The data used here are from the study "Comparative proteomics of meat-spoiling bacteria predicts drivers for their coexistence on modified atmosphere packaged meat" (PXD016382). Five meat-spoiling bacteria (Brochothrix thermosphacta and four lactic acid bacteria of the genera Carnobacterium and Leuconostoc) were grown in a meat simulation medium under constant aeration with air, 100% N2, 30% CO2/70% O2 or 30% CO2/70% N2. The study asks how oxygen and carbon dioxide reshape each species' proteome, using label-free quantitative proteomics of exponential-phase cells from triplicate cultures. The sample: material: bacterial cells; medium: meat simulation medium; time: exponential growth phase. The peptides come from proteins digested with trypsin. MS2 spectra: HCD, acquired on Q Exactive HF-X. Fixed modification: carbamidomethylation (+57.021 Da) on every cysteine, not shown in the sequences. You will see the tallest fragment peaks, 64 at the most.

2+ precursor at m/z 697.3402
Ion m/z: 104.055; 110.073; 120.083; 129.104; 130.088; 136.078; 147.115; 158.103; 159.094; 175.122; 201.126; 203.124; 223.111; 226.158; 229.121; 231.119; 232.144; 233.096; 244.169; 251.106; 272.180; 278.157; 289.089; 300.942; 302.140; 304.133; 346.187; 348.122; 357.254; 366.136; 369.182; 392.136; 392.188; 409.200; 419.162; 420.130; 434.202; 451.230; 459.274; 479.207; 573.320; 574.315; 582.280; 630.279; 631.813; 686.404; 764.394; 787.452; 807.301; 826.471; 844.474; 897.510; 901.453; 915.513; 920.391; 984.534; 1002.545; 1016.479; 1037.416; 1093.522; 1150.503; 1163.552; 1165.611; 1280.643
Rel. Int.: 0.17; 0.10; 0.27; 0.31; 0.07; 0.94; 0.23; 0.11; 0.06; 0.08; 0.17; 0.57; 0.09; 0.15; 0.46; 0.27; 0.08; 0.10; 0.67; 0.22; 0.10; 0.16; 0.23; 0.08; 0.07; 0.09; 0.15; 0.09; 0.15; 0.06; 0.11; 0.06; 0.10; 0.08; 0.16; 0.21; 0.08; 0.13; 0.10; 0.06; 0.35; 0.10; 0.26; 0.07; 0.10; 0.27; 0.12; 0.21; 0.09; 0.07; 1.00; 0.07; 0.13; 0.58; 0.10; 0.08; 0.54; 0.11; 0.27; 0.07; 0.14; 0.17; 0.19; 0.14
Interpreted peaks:
m/z 104.055: M immonium
m/z 110.073: H immonium
m/z 120.083: F immonium
m/z 129.104: y(1)-H2O
m/z 130.088: y(1)-NH3
m/z 136.078: Y immonium
m/z 147.115: y(1)
m/z 203.124: a(2)
m/z 226.158: y(2)-H2O
m/z 231.119: b(2)
m/z 244.169: y(2)
m/z 357.254: y(3)
m/z 451.230: y(7)^2
m/z 582.280: y(9)^2
m/z 630.279: b(5)
m/z 631.813: y(10)^2
m/z 764.394: y(6)
m/z 901.453: y(7)
m/z 1016.479: y(8)
m/z 1037.416: b(8)
m/z 1150.503: b(9)
m/z 1163.552: y(9)
Call: MVFDHYEDLPK (0.99)
Elemental formula: C64H92N14O19S
Theoretical neutral mass: 1392.6384 Da
Intensity explained: 43%
Cleavages seen: 8 of 10
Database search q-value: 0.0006
Precursor neutral mass: 1392.666 Da
Peptide ends: one end was not made by the enzyme
Stretches of unproven order: Y6-D8